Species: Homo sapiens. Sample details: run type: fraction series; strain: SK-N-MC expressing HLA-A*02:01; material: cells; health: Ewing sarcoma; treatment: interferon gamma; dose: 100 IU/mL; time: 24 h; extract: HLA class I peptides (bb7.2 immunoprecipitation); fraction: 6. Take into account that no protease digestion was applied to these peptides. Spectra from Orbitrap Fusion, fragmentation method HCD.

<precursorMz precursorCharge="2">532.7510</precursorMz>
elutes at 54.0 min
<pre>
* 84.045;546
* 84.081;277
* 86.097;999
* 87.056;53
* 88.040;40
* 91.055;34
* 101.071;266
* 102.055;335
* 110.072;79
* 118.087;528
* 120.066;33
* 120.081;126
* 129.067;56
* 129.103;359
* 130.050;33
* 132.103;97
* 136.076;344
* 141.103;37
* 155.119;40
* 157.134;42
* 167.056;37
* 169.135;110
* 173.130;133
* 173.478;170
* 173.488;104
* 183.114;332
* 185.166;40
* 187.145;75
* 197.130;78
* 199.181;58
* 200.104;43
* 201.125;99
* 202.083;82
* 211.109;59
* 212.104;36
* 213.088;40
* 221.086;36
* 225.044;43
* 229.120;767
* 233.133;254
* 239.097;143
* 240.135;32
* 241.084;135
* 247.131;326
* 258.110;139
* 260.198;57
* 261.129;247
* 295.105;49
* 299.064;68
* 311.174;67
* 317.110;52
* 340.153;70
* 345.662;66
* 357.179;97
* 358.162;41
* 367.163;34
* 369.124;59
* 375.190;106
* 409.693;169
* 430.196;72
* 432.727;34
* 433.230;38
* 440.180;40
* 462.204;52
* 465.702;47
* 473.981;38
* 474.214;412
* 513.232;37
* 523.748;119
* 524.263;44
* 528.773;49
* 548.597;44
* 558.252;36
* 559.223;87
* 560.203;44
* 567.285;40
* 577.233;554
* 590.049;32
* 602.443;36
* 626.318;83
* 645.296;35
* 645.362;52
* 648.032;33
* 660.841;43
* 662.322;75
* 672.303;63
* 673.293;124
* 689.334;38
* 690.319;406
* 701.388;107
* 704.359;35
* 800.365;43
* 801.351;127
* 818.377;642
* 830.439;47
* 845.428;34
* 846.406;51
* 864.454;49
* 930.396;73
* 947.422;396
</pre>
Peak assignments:
ion	m/z
y1	118.087
y2	247.131
y3	375.190
b2	261.129
b4	462.204
b5	577.233
b6	690.319
b7	818.377
b8	947.422
y2-H2O	229.120
y3-H2O	357.179
y3-NH3	358.162
b2-CH4SO	197.130
b3-CH4SO	311.174
b5-CH4SO	513.232
b5-H2O	559.223
b5-NH3	560.203
b6-CH4SO	626.318
b6-H2O	672.303
b6-NH3	673.293
b7-H2O	800.365
b7-NH3	801.351
b8-NH3	930.396
a2	233.133
a6	662.322
precursor-H2O(2+)	523.748
int. NS	202.083
int. QE	258.110
int. NSD	317.110
int. LNSD	430.196
imm. E-H2O	84.045
imm. L/I	86.097
imm. N	87.056
imm. D	88.040
imm. Q	101.071
imm. E	102.055
Rank 1: M(+15.99)LNSDIQEV
Confidence: 99%
Chemical formula: C43H73N11O18S
Monoisotopic mass: 1063.4856 Da
Share of listed intensity explained: 60%
Cleavages seen: 6 of 8
Protein's organism: Homo sapiens
Measured neutral mass: 1063.487 Da